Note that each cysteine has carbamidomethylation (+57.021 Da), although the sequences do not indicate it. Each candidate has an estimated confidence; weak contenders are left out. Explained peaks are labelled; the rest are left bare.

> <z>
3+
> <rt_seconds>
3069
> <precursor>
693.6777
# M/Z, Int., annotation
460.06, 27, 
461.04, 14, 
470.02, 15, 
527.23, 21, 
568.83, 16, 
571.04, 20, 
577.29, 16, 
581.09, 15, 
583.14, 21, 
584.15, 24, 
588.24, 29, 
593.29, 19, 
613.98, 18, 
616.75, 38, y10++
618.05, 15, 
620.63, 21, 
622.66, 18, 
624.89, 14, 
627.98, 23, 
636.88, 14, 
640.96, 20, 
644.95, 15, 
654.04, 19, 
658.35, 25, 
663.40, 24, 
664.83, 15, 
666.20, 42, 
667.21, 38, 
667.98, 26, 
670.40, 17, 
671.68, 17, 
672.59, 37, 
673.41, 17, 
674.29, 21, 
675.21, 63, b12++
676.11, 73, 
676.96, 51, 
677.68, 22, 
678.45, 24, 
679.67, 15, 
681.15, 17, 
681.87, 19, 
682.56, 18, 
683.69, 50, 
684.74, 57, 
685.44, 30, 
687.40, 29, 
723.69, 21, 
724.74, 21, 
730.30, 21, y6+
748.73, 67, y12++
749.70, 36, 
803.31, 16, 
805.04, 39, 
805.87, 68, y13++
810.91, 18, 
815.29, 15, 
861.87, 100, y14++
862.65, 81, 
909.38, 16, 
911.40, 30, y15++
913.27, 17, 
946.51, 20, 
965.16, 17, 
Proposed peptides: {"ADAVILTYACDRPETLDR": "99%"}
Theoretical neutral mass: 2078.0103 Da
Precursor error: +0.5 ppm
Share of listed intensity explained: 21%
Backbone bonds with an ion: 6 of 17
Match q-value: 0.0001
Stretches of unproven order: A1-A3, T7-Y8, A9-R12, P13-R18

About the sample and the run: The peptides result from digestion with trypsin. Fragmentation was carried out by CID. MS2 resolution: low (0.5 m/z tolerance).